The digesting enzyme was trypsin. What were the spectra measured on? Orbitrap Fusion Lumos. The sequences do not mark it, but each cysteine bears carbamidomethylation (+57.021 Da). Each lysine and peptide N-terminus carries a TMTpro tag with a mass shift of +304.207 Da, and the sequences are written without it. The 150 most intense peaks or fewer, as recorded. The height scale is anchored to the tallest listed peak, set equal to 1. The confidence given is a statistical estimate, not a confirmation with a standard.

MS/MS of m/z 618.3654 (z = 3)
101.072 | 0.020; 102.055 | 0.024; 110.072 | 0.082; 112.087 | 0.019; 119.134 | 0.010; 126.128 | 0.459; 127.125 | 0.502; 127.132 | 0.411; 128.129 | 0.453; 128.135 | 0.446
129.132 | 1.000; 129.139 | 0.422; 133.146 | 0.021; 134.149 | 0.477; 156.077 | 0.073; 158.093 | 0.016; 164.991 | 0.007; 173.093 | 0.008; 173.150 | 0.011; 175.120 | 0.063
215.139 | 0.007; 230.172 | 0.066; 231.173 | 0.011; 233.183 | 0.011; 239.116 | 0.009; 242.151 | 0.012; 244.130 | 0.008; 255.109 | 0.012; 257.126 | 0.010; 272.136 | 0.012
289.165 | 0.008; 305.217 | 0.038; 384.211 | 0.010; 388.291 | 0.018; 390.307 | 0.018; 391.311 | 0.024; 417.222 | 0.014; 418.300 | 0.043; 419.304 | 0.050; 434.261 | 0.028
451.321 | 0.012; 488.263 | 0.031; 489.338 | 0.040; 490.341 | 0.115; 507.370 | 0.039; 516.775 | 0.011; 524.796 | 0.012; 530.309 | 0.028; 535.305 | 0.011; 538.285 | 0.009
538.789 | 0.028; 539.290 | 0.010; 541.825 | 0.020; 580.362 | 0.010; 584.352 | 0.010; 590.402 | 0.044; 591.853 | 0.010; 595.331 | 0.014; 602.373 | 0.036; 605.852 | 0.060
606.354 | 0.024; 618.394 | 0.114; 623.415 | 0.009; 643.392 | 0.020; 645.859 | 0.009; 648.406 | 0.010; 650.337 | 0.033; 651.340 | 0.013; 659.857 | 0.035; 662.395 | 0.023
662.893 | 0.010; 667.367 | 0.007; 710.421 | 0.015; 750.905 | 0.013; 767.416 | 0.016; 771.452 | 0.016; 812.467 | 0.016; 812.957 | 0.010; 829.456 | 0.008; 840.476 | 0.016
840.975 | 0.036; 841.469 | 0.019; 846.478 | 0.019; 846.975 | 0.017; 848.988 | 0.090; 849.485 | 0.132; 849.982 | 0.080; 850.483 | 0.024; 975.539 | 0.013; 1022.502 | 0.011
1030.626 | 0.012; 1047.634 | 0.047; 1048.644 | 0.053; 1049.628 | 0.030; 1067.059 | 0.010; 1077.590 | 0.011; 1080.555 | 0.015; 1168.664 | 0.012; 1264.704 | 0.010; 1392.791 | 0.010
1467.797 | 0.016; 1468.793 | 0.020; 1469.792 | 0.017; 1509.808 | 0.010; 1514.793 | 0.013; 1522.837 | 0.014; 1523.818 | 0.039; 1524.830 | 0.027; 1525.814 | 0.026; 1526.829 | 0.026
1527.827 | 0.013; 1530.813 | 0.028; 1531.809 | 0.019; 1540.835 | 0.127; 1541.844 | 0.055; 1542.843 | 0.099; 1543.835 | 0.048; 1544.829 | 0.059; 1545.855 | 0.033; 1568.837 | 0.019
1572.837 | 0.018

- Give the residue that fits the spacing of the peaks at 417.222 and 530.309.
  It works out to 113.087, which fits leucine or isoleucine (L/I) (residue mass 113.084).

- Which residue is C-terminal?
  R, arginine.

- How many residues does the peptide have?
  It contains 10 residues.

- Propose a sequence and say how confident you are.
  ETDKQILQNR (near certain, 99%)

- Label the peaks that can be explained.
  imm. Q 101.072
imm. E 102.055
imm. R-NH3 112.087
reporter 126.128
reporter 127.125
reporter 127.132
reporter 128.129
reporter 128.135
reporter 129.132
reporter 129.139
reporter 133.146
reporter 134.149
y1-NH3 158.093
y1 175.120
y2-NH3 272.136
y2 289.165
tag ion 305.217
y3 417.222
b1 434.261
y4 530.309
b2 535.305
b4 2+ 541.825
b5 2+ 605.852
b5 2+ iso1 606.354
y5 643.392
b3 650.337
b3 iso1 651.340
b6 2+ 662.395
b6 2+ iso1 662.893
y9 2+ 710.421
y6 771.452

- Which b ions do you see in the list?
  b1, b2, b3, b4, b5 and b6.

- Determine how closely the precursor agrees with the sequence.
  Since the calculated m/z is 618.3627, the error works out to +4.3 ppm.

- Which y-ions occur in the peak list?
  y1, y2, y3, y4, y5, y6 and y9.

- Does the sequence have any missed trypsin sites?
  Missed cleavages: 1; C-terminal to K4.